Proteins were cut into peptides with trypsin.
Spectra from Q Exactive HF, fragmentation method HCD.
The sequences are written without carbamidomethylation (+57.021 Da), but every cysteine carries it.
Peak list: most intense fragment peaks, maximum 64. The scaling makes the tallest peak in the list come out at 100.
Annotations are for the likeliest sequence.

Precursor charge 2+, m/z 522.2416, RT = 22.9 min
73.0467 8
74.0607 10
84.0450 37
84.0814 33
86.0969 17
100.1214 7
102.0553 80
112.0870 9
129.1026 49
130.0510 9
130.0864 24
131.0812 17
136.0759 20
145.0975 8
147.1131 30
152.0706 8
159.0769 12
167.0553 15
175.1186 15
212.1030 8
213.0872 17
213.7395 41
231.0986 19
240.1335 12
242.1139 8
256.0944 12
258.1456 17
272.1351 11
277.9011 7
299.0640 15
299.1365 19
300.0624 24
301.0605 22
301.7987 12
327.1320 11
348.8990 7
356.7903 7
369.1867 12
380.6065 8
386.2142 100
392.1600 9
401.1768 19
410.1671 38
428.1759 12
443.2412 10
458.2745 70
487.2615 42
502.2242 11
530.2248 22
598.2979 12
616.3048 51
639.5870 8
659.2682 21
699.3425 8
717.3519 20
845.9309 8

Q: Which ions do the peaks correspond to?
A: 74.0607 imm T, 84.0450 a1, 102.0553 imm E, 112.0870 imm R-NH3, 175.1186 y1, 212.1030 internal-PGG, 256.0944 b3, 272.1351 y3-NH3, 299.1365 a4, 327.1320 b4, 369.1867 y4-NH3, 386.2142 y4, 410.1671 b5-H2O, 428.1759 b5, 487.2615 y5, 598.2979 y6-H2O, 616.3048 y6, 699.3425 y7-H2O, 717.3519 y7

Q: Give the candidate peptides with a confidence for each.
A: (pyro)-QGSATETPGGR
Estimated probability: 0.99

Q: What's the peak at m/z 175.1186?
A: It is y1 at m/z 175.1186: the last residue (R), charge 1+.

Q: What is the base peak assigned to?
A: The peak at m/z 386.2142 is y4: the last 4 residues (PGGR), charge 1+.

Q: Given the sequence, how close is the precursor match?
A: The m/z should be 522.2413 in theory, so the error is +0.7 ppm.

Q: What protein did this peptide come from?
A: LBH domain containing 1 (Lbhd1, A0A087WPA0, Mus musculus), residues 190 to 200.